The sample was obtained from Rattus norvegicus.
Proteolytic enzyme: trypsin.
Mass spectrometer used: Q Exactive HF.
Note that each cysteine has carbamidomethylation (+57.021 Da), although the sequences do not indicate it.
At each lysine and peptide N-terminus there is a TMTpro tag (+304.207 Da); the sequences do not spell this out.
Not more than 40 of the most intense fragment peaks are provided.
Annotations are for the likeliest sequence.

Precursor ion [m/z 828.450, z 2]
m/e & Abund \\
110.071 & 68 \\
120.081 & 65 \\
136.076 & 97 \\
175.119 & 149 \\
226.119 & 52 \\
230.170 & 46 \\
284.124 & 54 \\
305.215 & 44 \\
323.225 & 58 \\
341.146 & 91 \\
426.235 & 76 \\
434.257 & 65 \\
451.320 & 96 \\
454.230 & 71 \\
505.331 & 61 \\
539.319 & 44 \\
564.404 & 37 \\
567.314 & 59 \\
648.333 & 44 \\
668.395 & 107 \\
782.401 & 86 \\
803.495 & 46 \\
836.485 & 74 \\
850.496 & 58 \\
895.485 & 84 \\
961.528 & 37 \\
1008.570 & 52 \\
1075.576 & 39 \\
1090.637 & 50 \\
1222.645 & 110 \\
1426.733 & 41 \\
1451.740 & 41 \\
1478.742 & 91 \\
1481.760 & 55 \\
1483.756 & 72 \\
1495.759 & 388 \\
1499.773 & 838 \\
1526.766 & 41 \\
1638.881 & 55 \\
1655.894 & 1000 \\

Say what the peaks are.
1655.894 prec; 175.119 y1; 1222.645 y11; 782.401 b4; 895.485 b5; 434.257 b1; 120.081 imm F; 1008.570 b6; 648.333 y6; 305.215 tag ion; 1075.576 y10

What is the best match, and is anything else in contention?
* EFSNLISLGTDR (0.99)

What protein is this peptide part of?
Liprin-alpha-3 (Ppfia3, Q91Z79), residues 1101 to 1112; number of other genes with the same peptide: 1.

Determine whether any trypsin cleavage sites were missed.
No site was missed.

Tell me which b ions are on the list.
b1, b4, b5 and b6.